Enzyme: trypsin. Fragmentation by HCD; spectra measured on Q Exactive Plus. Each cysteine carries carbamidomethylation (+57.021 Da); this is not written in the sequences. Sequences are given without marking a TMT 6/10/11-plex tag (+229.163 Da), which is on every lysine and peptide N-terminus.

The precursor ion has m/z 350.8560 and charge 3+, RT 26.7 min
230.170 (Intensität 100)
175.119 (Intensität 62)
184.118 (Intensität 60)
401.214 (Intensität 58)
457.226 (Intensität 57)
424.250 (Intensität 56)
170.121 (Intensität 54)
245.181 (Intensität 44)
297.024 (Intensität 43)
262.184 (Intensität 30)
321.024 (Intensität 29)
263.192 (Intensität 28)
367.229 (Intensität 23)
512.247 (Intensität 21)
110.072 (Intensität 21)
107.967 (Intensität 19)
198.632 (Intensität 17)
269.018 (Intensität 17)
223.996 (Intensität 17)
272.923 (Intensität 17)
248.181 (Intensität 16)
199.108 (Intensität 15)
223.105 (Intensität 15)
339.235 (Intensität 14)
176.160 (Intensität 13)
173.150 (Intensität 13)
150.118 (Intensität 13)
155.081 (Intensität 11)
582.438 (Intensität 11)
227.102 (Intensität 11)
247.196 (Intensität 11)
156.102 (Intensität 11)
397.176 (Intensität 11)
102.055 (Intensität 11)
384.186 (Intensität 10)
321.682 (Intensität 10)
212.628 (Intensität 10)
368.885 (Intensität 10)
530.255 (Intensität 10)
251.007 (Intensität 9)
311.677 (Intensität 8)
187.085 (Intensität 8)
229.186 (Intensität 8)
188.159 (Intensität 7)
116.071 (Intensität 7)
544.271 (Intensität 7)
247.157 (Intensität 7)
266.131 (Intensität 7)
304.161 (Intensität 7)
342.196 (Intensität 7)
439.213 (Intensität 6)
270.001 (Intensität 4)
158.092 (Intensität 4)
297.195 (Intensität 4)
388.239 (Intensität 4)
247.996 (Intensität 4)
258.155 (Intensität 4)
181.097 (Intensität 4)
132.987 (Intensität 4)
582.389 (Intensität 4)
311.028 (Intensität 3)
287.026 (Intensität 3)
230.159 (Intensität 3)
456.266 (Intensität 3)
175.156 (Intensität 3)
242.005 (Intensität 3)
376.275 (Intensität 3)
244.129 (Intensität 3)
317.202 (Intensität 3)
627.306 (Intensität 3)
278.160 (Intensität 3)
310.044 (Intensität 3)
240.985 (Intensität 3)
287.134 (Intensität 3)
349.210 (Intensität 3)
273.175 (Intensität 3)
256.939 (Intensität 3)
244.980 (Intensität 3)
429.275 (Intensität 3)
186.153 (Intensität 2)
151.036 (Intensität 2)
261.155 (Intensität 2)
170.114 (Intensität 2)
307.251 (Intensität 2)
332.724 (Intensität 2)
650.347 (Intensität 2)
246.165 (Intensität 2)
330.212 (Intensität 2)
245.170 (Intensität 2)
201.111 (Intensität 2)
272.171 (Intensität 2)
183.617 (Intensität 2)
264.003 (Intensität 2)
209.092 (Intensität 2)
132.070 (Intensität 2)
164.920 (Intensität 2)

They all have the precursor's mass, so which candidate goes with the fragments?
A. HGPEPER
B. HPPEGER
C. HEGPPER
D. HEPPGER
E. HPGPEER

Option A. Matched b and y ions per candidate: 12 for A, 5 for B, 7 for C, 5 for D and 6 for E.

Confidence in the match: secure, 99%
Peak identities: 102.055 is E immonium, 110.072 is H immonium, 158.092 is y1-NH3, 175.119 is y1, 184.118 is b1++, 201.111 is y3++, 212.628 is b2++, 230.170 is cleaved tag, 261.155 is b3++, 287.134 is y2-NH3, 304.161 is y2, 339.235 is a1, 367.229 is b1, 384.186 is y3-NH3, 401.214 is y3, 424.250 is b2, 512.247 is y4-H2O, 530.255 is y4, 627.306 is y5, 650.347 is b4